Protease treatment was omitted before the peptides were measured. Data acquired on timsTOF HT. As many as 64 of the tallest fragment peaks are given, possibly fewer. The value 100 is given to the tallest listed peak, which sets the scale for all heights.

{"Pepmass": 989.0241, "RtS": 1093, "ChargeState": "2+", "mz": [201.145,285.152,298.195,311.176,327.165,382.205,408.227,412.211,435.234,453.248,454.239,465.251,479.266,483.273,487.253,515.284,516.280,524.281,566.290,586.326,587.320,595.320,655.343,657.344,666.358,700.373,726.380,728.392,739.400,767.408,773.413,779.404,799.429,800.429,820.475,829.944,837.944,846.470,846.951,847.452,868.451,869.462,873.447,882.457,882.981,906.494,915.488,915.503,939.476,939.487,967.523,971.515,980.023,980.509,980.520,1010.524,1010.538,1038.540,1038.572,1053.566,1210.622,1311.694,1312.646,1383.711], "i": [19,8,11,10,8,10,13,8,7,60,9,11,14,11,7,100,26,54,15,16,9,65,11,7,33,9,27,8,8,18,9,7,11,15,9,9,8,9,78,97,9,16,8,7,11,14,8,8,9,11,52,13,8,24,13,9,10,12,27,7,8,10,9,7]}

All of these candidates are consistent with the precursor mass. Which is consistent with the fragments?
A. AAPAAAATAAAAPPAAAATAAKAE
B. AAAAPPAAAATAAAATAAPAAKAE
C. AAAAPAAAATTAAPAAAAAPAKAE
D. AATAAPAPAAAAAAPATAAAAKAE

C, i.e. AAAAPAAAATTAAPAAAAAPAKAE. Ion types: b and y; matched: 9 for A, 10 for B, 22 for C and 2 for D.

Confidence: 0.99
Ion assignments:
ion	m/z
b4	285.152
b5	382.205
b6-H2O	435.234
b6	453.248
y5	515.284
b7	524.281
y6	586.326
b8	595.320
y7	657.344
b9	666.358
y8	728.392
b10	767.408
y9	799.429
y20-H2O^2	837.944
y20^2	846.951
y20^2 isotope	847.452
b11	868.451
y21-H2O^2	873.447
y21^2	882.457
b23-H2O^2	906.494
b23^2	915.503
b12	939.487
y11	967.523
parent-H2O^2	980.023
parent-NH3^2	980.509
parent-H2O^2 isotope	980.520
b13	1010.524
y12	1038.572
y14	1210.622
y15	1311.694